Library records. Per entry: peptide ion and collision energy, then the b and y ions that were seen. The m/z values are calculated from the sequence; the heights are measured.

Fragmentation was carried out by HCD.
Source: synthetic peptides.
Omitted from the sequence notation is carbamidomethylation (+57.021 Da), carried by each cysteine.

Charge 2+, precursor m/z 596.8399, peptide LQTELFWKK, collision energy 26
[147.113,9] <y1>
[242.150,44] <b2>
[275.208,7] <y2>
[343.198,6] <b3>
[461.287,8] <y3>
[472.240,3] <b4>
[476.269,3] <y7(2+)>
[523.787,1] <b8(2+)>
[540.298,13] <y8(2+)>
[585.324,1] <b5>
[608.355,10] <y4>
[721.440,11] <y5>
[732.393,2] <b6>
[850.482,14] <y6>
[918.472,2] <b7>
[951.530,100] <y7>
[1046.567,1] <b8>
[1079.588,5] <y8>

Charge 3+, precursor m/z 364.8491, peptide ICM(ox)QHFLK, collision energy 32
[147.113,100] <y1>
[260.197,34] <y2>
[407.265,34] <y3>
[410.213,8] <y6(2+)>
[544.324,27] <y4>
[672.383,13] <y5>
[819.418,7] <y6>

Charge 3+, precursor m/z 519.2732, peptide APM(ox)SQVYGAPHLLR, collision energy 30
[169.097,30] <b2>
[175.119,13] <y1>
[269.677,12] <y4(2+)>
[288.203,6] <y2>
[318.203,100] <y5(2+)>
[353.722,6] <y6(2+)>
[382.232,14] <y7(2+)>
[401.287,17] <y3>
[463.764,25] <y8(2+)>
[513.298,17] <y9(2+)>
[531.223,7] <b5>
[538.346,24] <y4>
[577.327,9] <y10(2+)>
[620.844,21] <y11(2+)>
[630.292,14] <b6>
[635.399,83] <y5>
[706.436,7] <y6>
[763.457,52] <y7>
[850.376,15] <b8>
[926.521,38] <y8>
[1025.589,12] <y9>

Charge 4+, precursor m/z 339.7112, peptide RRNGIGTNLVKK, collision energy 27
[147.113,18] <y1>
[214.130,3] <b3(2+)>
[242.641,6] <b4(2+)>
[275.208,20] <y2>
[299.183,9] <b5(2+)>
[327.693,28] <b6(2+)>
[328.190,11] <b9(3+)>
[374.276,22] <y3>
[378.217,25] <b7(2+)>
[435.239,100] <b8(2+)>
[487.360,12] <y4>
[491.781,10] <b9(2+)>

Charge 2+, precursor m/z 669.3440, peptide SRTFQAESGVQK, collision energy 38
[147.113,34] <y1>
[244.140,6] <b2>
[275.171,23] <y2>
[345.188,4] <b3>
[346.180,4] <b6(2+)>
[374.240,5] <y3>
[410.701,4] <b7(2+)>
[431.261,6] <y4>
[454.217,3] <b8(2+)>
[482.728,4] <b9(2+)>
[492.257,8] <b4>
[518.293,13] <y5>
[532.262,1] <b10(2+)>
[620.315,22] <b5>
[647.336,5] <y6>
[691.352,22] <b6>
[718.373,6] <y7>
[820.395,37] <b7>
[846.432,2] <y8>
[907.427,11] <b8>
[964.448,100] <b9>
[993.500,2] <y9>
[1063.517,50] <b10>
[1094.548,3] <y10>
[1191.575,18] <b11>

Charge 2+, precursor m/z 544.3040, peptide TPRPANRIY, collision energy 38
[182.081,23] <y1>
[199.108,5] <b2>
[295.165,4] <y2>
[355.209,8] <b3>
[367.203,9] <y6(2+)>
[397.225,23] <b7(2+)>
[445.254,7] <y7(2+)>
[493.780,19] <y8(2+)>
[565.309,4] <y4>
[636.346,7] <y5>
[637.342,6] <b6>
[733.399,100] <y6>
[889.500,4] <y7>

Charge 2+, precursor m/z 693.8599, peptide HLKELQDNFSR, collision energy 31
[175.119,11] <y1>
[251.150,74] <b2>
[523.262,18] <y4>
[568.788,14] <y9(2+)>
[625.330,11] <y10(2+)>
[638.289,8] <y5>
[766.348,15] <y6>
[864.457,3] <b7>
[879.432,23] <y7>
[1008.474,48] <y8>
[1136.569,100] <y9>
[1249.654,20] <y10>

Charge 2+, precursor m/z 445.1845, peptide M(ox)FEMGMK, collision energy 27
[147.113,100] <y1>
[278.153,15] <y2>
[295.111,19] <b2>
[335.175,52] <y3>
[424.154,21] <b3>
[466.215,72] <y4>
[595.258,74] <y5>
[742.326,56] <y6>

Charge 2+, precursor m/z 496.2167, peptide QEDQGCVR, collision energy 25
[175.119,43] <y1>
[258.108,12] <b2>
[274.187,15] <y2>
[367.666,17] <y6(2+)>
[491.239,100] <y4>
[619.298,15] <y5>
[734.325,67] <y6>

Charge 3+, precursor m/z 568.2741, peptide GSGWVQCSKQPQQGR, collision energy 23
[145.061,6] <b2>
[175.119,1] <y1>
[232.140,1] <y2>
[293.159,14] <y5(2+)>
[357.188,1] <y6(2+)>
[388.162,14] <b4>
[421.236,1] <y7(2+)>
[464.752,7] <y8(2+)>
[487.230,13] <b5>
[495.727,1] <b9(2+)>
[544.767,26] <y9(2+)>
[559.756,9] <b10(2+)>
[585.310,30] <y5>
[608.796,59] <y10(2+)>
[615.289,3] <b6>
[658.330,100] <y11(2+)>
[672.312,1] <b12(2+)>
[713.369,6] <y6>
[751.370,13] <y12(2+)>
[779.881,37] <y13(2+)>
[990.446,4] <b9>
[1118.505,2] <b10>

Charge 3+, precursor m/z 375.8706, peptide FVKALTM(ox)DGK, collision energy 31
[147.113,27] <y1>
[204.134,100] <y2>
[247.144,19] <b2>
[284.126,10] <y5(2+)>
[319.161,56] <y3>
[375.239,8] <b3>
[376.186,18] <y7(2+)>
[440.234,52] <y8(2+)>
[446.276,30] <b4>
[466.197,45] <y4>
[489.768,15] <y9(2+)>
[559.360,10] <b5>
[567.244,50] <y5>
[680.328,25] <y6>
[751.365,66] <y7>